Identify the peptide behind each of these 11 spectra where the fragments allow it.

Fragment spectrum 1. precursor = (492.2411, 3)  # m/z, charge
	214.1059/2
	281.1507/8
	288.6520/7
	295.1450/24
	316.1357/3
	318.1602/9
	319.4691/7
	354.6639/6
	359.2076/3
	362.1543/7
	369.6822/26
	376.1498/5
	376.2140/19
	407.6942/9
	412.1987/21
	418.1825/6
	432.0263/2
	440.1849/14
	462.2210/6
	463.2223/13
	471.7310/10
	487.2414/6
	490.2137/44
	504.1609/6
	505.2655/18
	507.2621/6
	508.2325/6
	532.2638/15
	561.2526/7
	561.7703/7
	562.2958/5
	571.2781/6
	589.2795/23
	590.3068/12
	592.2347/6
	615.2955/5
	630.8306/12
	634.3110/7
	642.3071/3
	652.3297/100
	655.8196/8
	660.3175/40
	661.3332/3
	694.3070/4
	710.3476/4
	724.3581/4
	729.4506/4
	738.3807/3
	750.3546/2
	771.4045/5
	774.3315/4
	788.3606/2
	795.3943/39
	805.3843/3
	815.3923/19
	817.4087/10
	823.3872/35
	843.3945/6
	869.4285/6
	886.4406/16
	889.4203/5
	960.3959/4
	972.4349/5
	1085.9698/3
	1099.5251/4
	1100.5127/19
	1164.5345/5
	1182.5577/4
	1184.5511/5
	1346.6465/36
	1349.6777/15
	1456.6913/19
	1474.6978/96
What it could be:
* GASHHVAYFEASAK | very high, 99%
Calculated mass: 1473.7001 Da
Organism: Homo sapiens
Explained peaks: 376.2140 y4, 505.2655 y5, 652.3297 y6, 815.3923 y7, 886.4406 y8, 1346.6465 y12, 490.2137 b5, 589.2795 b6, 295.1450 b6++, 660.3175 b7, 823.3872 b8, 412.1987 b8++, 487.2414 y5-H2O, 634.3110 y6-H2O, 318.1602 y6-NH3++, 571.2781 b6-H2O, 642.3071 b7-H2O, 805.3843 b8-H2O, 462.2210 a5, 1474.6978 prec, 362.1543 internal SHH

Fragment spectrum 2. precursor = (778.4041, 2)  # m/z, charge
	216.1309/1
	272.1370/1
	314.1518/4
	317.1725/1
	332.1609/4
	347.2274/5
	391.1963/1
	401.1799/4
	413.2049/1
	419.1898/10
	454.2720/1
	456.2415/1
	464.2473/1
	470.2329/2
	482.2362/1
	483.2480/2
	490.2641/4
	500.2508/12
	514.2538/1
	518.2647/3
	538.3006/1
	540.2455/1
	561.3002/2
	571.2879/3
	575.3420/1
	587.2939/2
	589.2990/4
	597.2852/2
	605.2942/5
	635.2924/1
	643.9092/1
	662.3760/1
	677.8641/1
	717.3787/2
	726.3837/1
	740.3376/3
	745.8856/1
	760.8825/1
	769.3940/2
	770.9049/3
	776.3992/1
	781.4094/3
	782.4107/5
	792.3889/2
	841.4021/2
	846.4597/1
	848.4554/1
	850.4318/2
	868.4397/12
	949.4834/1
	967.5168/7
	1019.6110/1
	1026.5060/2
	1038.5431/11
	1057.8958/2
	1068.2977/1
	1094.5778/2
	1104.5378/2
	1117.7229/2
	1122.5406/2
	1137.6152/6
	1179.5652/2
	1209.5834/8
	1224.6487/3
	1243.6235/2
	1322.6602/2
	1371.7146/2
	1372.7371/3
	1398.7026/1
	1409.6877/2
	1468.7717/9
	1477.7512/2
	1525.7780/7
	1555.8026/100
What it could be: unidentified

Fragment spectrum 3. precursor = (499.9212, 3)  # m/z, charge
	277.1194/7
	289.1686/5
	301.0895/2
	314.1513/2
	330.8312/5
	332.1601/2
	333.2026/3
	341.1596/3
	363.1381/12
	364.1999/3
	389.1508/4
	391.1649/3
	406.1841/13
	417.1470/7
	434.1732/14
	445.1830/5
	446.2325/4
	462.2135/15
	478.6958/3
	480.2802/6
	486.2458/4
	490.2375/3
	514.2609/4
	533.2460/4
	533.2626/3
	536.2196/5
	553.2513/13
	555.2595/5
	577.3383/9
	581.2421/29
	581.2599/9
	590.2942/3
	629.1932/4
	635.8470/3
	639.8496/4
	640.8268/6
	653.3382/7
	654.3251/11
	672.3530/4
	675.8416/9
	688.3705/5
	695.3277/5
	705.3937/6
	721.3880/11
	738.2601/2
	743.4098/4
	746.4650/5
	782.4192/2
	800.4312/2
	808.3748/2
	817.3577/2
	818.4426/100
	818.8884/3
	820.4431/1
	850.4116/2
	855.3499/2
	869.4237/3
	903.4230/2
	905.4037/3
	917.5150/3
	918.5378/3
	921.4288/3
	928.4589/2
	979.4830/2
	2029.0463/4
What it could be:
* FAD[Dehydrated]QHVPGSPFSVK | very low, 35%
* something unlisted | moderate, 65%
Explained peaks: 480.2802 y4, 577.3383 y5, 289.1686 y5++, 721.3880 y7, 818.4426 y8, 917.5150 y9, 675.8416 y13++, 581.2421 b5, 921.4288 b9, 800.4312 y8-H2O, 817.3577 b8-NH3, 903.4230 b9-H2O, 553.2513 a5, 314.1513 internal SPF-H2O, 332.1601 internal SPF, 363.1381 internal D[Dehydrated]QH

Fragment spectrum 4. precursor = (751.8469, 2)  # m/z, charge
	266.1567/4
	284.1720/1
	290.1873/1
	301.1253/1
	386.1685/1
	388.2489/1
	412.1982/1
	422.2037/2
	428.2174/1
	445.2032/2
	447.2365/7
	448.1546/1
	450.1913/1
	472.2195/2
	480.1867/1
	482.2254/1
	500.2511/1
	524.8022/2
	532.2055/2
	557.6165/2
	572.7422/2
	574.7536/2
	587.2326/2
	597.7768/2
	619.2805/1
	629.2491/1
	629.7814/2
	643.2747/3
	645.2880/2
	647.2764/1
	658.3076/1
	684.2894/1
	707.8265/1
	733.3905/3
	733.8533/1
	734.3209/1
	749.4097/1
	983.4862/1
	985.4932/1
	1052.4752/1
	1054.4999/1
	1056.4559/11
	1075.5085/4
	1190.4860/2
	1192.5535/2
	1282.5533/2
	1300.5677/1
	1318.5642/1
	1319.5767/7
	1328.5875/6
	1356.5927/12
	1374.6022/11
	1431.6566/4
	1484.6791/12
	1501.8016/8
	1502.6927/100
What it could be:
* AINEAYKEDYHK and a sodium ion in place of a proton (+21.982 Da), position not fixed by the fragments | high, 90%
Organism: Homo sapiens
Explained peaks: 284.1720 y2, 447.2365 y3, 1318.5642 y10, 1431.6566 y11, 450.1913 b4, 684.2894 b6, 1056.4559 b9, 1356.5927 b11, 1300.5677 y10-H2O, 707.8265 y11-NH3++, 422.2037 a4, 1328.5875 a11, 1502.6927 prec

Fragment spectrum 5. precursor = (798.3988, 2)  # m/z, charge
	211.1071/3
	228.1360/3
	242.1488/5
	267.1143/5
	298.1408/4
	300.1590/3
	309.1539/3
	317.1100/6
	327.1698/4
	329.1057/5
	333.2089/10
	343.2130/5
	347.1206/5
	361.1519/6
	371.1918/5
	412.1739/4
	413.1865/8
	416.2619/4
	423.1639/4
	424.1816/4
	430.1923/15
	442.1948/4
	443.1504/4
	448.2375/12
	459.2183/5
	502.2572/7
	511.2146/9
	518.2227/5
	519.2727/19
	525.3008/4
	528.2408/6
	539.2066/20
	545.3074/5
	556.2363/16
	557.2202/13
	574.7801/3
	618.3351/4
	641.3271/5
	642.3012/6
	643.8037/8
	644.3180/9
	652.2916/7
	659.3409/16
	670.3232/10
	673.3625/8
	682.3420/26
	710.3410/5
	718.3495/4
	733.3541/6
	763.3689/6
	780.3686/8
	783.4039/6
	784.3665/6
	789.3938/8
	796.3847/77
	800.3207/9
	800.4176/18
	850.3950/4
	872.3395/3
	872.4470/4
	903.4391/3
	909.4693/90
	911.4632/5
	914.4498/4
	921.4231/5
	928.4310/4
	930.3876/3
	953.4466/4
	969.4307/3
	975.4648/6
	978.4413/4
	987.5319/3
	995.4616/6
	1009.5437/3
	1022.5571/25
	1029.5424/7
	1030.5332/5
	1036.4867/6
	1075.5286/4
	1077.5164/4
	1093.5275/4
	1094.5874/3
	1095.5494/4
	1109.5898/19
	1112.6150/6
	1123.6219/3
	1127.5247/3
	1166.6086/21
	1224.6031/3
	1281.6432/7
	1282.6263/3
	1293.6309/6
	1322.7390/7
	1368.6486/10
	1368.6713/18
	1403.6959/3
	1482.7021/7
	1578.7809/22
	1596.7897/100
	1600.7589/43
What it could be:
* EEIDSILNKVEER with a sodium ion in place of a proton (+21.982 Da); the site is not settled | high, 90%
Organism: Homo sapiens
Explained peaks: 682.3420 y5, 796.3847 y6, 909.4693 y7, 1022.5571 y8, 1109.5898 y9, 1224.6031 y10, 800.4176 b7, 914.4498 b8, 789.3938 prec-H2O++

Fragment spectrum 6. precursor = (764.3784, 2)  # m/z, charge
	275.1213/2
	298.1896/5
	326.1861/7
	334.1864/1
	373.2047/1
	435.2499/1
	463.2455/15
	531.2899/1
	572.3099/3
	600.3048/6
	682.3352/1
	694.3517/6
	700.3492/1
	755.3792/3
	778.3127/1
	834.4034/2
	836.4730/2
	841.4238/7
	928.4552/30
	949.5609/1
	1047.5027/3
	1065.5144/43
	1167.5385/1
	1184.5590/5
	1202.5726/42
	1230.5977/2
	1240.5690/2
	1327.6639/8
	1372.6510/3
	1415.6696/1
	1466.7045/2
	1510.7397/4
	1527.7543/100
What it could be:
* [Delta:H(2)C(2)]-IWHHSFYNELR | moderate, 80%
* something unlisted | very low, 20%
Explained peaks: 531.2899 y4, 694.3517 y5, 841.4238 y6, 928.4552 y7, 1065.5144 y8, 1202.5726 y9, 326.1861 b2, 463.2455 b3, 600.3048 b4, 834.4034 b6, 1240.5690 b9, 1047.5027 y8-H2O, 1184.5590 y9-H2O, 298.1896 a2, 435.2499 a3, 572.3099 a4, 755.3792 prec-H2O++, 1527.7543 prec

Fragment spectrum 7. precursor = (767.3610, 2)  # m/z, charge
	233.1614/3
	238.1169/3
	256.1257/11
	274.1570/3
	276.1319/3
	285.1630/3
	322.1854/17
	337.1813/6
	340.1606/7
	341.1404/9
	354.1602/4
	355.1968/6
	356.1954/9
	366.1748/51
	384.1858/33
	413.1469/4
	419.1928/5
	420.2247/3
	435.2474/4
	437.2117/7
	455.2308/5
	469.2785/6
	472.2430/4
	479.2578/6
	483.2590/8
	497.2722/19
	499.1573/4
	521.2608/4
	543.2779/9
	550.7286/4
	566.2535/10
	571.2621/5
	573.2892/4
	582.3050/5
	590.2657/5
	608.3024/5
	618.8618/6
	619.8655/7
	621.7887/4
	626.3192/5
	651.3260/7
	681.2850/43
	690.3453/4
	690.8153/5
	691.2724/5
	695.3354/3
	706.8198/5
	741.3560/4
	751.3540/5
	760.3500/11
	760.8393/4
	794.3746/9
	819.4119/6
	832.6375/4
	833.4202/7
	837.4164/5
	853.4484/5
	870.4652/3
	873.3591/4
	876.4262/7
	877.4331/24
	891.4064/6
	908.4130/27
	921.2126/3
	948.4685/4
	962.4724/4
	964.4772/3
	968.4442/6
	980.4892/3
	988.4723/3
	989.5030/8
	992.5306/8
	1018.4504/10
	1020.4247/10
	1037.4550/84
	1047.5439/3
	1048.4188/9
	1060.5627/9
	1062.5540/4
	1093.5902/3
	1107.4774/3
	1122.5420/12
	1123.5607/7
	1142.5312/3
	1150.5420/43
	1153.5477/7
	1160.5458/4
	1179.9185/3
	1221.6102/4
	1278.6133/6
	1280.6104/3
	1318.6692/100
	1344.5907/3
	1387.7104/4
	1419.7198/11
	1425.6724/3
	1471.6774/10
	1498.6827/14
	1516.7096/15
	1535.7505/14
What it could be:
* [Delta:H(2)C(2)]-AGTQIENIDEDFR | moderate, 75%
* something unlisted | very low, 25%
Explained peaks: 322.1854 y2, 437.2117 y3, 566.2535 y4, 681.2850 y5, 794.3746 y6, 908.4130 y7, 1037.4550 y8, 1150.5420 y9, 1278.6133 y10, 256.1257 b3, 384.1858 b4, 497.2722 b5, 626.3192 b6, 853.4484 b8, 1020.4247 y8-NH3, 238.1169 b3-H2O, 366.1748 b4-H2O, 479.2578 b5-H2O, 608.3024 b6-H2O, 356.1954 a4, 469.2785 a5, 472.2430 internal TQIE

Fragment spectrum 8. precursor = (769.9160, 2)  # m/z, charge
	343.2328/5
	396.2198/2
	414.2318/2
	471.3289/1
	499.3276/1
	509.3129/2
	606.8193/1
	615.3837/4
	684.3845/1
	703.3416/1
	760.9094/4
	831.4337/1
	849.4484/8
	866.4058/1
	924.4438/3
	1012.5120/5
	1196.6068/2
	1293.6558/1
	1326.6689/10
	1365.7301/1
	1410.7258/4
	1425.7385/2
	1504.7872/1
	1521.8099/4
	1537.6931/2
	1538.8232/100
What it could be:
* LVNSLYPDGSKPVK with a sodium ion in place of a proton (+21.982 Da); the site is not settled | high, 90%
Organism: Homo sapiens
Explained peaks: 343.2328 y3, 471.3289 y4, 615.3837 y6, 849.4484 y8, 1012.5120 y9, 606.8193 y11++, 1326.6689 y12, 1425.7385 y13, 414.2318 b4, 924.4438 b8, 1196.6068 b11, 1293.6558 b12, 831.4337 y8-H2O, 396.2198 b4-H2O, 509.3129 b5-H2O, 760.9094 prec-H2O++, 1538.8232 prec

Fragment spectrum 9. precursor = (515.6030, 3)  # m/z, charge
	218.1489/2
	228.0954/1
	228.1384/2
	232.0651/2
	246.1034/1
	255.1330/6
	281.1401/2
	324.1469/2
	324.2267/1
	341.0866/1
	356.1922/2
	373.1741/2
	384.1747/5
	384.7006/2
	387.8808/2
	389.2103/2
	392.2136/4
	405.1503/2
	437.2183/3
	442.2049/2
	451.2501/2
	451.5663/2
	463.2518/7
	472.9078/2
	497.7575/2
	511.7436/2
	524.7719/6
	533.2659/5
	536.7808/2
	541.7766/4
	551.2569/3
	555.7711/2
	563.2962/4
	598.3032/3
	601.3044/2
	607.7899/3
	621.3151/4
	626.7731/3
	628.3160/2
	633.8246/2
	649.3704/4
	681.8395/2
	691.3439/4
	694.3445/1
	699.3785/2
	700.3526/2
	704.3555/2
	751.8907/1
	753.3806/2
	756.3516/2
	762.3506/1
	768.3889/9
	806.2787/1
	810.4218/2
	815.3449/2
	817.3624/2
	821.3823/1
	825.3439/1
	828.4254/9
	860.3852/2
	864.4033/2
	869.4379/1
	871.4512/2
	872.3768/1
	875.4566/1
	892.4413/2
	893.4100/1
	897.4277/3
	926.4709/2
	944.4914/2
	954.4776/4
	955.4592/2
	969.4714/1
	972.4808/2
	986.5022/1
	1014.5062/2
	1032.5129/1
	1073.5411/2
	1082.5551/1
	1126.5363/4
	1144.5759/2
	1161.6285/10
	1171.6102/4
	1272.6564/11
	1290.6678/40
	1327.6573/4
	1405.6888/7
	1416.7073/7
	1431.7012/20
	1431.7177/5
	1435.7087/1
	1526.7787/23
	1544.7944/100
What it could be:
* [Delta:H(2)C(2)]-LDELRDEGKASSAK | moderate, 80%
* something unlisted | very low, 20%
Explained peaks: 218.1489 y2, 392.2136 y4, 463.2518 y5, 389.2103 y8++, 892.4413 y9, 524.7719 y10++, 1161.6285 y11, 387.8808 y11+++, 1290.6678 y12, 1405.6888 y13, 255.1330 b2, 384.1747 b3, 768.3889 b6, 384.7006 b6++, 897.4277 b7, 1082.5551 b9, 541.7766 b9++, 1327.6573 b12, 1144.5759 y11-NH3, 1272.6564 y12-H2O, 694.3445 y13-H2O++, 533.2659 b9-NH3++, 691.3439 b13-NH3++, 869.4379 a7, 1544.7944 prec

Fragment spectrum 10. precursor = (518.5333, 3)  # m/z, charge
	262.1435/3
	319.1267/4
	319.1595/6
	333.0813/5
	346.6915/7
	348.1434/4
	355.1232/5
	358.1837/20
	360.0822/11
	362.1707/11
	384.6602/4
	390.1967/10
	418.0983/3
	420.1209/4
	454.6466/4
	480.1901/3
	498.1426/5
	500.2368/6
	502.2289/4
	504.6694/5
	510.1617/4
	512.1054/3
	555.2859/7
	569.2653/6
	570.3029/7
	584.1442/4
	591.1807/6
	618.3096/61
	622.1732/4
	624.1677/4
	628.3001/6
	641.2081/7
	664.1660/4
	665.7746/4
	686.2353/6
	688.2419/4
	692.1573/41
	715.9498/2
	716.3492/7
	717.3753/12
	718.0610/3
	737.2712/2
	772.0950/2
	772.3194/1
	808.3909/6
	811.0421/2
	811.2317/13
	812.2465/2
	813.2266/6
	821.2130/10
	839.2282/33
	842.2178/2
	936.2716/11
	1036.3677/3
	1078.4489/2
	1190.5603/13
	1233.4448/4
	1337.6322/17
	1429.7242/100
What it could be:
* C[Cysteinyl]HGC[Carbamidomethyl]DFPVEAGDK | high, 85%
* something unlisted | very low, 15%
Calculated mass: 1552.5745 Da
Organism: Homo sapiens
Explained peaks: 262.1435 y2, 319.1595 y3, 390.1967 y4, 618.3096 y6, 358.1837 y7++, 360.0822 b2, 692.1573 b5, 839.2282 b6, 420.1209 b6++, 936.2716 b7, 821.2130 b6-H2O, 664.1660 a5, 811.2317 a6

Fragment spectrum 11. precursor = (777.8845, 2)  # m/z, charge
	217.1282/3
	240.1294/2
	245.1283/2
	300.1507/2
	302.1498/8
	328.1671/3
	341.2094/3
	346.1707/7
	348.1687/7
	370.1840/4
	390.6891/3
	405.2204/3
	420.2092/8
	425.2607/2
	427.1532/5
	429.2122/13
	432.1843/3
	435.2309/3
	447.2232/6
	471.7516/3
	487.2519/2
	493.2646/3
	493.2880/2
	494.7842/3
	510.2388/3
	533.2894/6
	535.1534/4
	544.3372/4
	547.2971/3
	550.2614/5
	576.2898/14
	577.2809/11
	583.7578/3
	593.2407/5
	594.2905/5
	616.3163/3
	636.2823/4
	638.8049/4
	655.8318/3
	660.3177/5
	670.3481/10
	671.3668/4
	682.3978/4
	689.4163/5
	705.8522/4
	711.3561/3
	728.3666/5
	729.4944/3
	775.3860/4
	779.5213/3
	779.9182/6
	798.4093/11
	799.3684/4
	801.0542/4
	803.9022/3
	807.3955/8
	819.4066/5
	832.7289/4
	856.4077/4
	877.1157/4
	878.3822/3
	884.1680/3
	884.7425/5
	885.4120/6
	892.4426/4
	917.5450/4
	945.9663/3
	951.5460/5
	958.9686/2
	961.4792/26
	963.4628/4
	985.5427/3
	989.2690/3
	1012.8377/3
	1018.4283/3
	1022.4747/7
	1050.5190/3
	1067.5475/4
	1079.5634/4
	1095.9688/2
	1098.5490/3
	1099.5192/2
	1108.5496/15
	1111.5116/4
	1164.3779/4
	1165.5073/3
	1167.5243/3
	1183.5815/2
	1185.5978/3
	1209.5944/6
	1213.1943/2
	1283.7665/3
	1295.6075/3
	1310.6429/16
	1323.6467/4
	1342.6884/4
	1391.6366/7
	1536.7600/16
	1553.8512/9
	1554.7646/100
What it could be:
* [Delta:H(2)C(2)]-FATTFYQHLADSK | high, 85%
* something unlisted | very low, 15%
Calculated mass: 1553.7514 Da
Organism: Homo sapiens
Explained peaks: 420.2092 y4, 533.2894 y5, 670.3481 y6, 798.4093 y7, 961.4792 y8, 1108.5496 y9, 1209.5944 y10, 1310.6429 y11, 655.8318 y11++, 245.1283 b2, 346.1707 b3, 447.2232 b4, 594.2905 b5, 885.4120 b7, 1022.4747 b8, 328.1671 b3-H2O, 429.2122 b4-H2O, 576.2898 b5-H2O, 1391.6366 b12-NH3, 1554.7646 prec

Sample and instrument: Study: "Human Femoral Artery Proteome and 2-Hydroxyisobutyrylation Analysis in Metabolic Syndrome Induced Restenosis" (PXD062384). The sample was prepared from Homo sapiens. Proteolysis was carried out with trypsin. Instrument used: timsTOF Pro. Fragment m/z values are singly charged equivalents where a charge could be assigned, and as recorded otherwise.